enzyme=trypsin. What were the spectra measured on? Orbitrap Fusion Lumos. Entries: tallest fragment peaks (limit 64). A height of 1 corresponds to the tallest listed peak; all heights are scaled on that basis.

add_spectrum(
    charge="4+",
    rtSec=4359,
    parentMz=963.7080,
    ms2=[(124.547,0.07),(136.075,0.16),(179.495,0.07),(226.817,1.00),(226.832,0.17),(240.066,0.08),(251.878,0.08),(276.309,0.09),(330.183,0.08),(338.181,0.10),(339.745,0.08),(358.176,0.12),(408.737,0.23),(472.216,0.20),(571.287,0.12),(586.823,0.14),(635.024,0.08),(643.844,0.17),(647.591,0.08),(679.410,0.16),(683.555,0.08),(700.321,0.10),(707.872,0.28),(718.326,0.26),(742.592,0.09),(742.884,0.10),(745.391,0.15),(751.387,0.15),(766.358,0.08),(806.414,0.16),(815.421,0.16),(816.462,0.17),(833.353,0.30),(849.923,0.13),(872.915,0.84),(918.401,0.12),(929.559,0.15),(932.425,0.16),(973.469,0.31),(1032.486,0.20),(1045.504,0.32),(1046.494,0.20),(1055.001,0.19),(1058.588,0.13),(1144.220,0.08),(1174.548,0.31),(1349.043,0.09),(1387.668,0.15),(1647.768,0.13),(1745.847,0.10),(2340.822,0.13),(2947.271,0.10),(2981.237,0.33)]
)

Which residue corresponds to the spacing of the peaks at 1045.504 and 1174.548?
The observed gap, 129.044, agrees with the residue mass of glutamate (E), 129.043.

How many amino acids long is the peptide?
Length: 30 residues.

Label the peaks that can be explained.
136.08 Y immonium, 338.18 y2, 358.18 YPP internal, 408.74 b4^2+, 472.22 PPYN internal, 571.29 PPYNV internal, 586.82 b7^2+, 643.84 b8^2+, 679.41 b3, 700.32 y5-H2O, 707.87 b9^2+, 718.33 y5, 742.88 b10-NH3^2+, 751.39 b10^2+, 806.41 b11-H2O^2+, 815.42 b11^2+, 816.46 b4, 833.35 y6, 849.92 b12-H2O^2+, 872.92 y14^2+, 929.56 b5, 932.43 y7, 1045.50 y8, 1058.59 b6, 1174.55 y9, 1387.67 y11, 1647.77 y13

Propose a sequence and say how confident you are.
1) [TMTpro]-LFNHLENNQSQSNGGYPPYNVELVDENHYR: 90%

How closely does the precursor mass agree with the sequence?
Theory gives m/z 963.7138; the error is then -6.0 ppm.

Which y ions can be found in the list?
y2, y5, y6, y7, y8, y9, y11, y13 and y14.

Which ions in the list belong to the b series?
b3, b4, b5, b6, b7, b8, b9, b10 and b11.

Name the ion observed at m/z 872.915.
m/z 872.915 is assigned as y14^2+, that is, the last 14 residues (PPYNVELVDENHYR), charge 2+.